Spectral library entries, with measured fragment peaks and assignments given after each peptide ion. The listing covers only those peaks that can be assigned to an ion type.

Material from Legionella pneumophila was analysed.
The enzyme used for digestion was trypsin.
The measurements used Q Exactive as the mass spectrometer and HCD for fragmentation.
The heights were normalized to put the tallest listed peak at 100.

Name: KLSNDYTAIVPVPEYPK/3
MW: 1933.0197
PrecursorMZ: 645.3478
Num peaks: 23
129.102 35 y1-H2O+
136.076 18 imm. Y
169.133 33 internal VP-CO
185.165 14 internal IV-CO
197.128 22 internal VP
201.123 10 internal LS
213.160 11 internal IV
227.103 17 internal PE
244.165 18 y2+
390.166 31 internal PEY
407.229 36 y3+
415.226 12 y7++
438.217 8 b8-H2O++
558.290 10 b5+
586.287 19 internal PVPEY
633.324 98 y5+
804.388 9 b7-H2O+
822.399 8 b7+
829.445 100 y7+
893.436 66 b8+
928.514 10 y8+
1006.520 53 b9+
1105.590 7 b10+
Match probability: 99%